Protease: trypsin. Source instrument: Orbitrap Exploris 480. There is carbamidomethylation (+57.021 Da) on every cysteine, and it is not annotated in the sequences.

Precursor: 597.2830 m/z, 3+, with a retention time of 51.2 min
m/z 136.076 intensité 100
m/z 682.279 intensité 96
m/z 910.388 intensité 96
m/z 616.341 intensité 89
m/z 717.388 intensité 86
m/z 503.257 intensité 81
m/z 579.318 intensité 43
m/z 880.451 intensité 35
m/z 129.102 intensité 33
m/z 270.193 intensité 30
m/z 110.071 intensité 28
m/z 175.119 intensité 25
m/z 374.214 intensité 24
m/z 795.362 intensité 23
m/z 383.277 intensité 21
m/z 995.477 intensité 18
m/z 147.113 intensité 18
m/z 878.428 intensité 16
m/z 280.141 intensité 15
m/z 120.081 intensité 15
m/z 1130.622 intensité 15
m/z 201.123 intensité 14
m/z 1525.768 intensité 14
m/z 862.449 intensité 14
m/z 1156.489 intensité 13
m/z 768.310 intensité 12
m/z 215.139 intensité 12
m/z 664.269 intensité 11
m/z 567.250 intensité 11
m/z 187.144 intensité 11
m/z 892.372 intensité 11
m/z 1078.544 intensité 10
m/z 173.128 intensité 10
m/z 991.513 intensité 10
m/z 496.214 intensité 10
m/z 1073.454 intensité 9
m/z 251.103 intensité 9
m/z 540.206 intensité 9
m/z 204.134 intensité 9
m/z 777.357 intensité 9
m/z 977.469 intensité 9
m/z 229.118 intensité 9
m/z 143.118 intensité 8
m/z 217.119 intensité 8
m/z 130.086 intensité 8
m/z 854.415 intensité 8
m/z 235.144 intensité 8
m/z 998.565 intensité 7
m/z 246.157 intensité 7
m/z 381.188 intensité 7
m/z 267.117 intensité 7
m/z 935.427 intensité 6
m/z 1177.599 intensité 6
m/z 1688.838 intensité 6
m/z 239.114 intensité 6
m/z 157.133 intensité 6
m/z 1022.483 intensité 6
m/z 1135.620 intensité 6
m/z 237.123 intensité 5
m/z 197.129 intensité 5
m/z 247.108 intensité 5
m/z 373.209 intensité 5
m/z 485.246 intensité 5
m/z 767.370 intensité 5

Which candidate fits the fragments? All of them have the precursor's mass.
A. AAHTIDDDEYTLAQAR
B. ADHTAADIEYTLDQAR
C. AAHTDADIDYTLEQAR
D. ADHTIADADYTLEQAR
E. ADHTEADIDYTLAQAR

AAHTDADIDYTLEQAR, listed as C. In terms of matched b and y ions, the counts are 5 for A, 8 for B, 16 for C, 11 for D and 3 for E.

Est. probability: 0.99
Annotated peaks: 110.071 H immonium, 136.076 Y immonium, 175.119 y1, 187.144 internal TL-28, 197.129 internal TL-18, 201.123 internal DI-28, 215.139 internal TL, 229.118 internal DI, 239.114 internal HT, 246.157 y2, 280.141 b3, 374.214 y3, 381.188 b4, 485.246 y4-18, 496.214 b5, 503.257 y4, 567.250 b6, 616.341 y5, 664.269 b7-18, 682.279 b7, 717.388 y6, 767.370 a8, 777.357 b8-18, 795.362 b8, 862.449 y7-18, 880.451 y7, 892.372 b9-18, 910.388 b9, 977.469 y8-18, 995.477 y8, 1073.454 b10, 1156.489 b11-18